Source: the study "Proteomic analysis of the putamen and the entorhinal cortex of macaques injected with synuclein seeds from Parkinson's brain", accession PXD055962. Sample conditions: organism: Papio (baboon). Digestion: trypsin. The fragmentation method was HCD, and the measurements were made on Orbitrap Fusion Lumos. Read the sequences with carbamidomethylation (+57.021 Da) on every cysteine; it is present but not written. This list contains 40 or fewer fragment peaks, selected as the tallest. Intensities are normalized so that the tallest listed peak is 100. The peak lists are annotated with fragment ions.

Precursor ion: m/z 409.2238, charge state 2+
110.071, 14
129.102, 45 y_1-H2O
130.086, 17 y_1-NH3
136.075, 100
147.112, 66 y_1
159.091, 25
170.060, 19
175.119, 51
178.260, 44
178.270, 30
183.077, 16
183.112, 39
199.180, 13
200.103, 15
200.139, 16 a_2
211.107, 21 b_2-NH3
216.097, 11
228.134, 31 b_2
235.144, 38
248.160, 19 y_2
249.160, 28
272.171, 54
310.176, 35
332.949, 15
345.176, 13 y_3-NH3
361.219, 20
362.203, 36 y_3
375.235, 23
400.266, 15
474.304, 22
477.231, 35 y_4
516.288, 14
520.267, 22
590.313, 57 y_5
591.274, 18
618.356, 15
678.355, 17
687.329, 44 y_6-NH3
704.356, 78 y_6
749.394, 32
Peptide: LNLDNTK
Certainty: 0.99
Modified residues: none | Calculated monoisotopic mass: 816.4341 Da | Intensity explained: 39% | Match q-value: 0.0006 | Residues the ladder does not order: none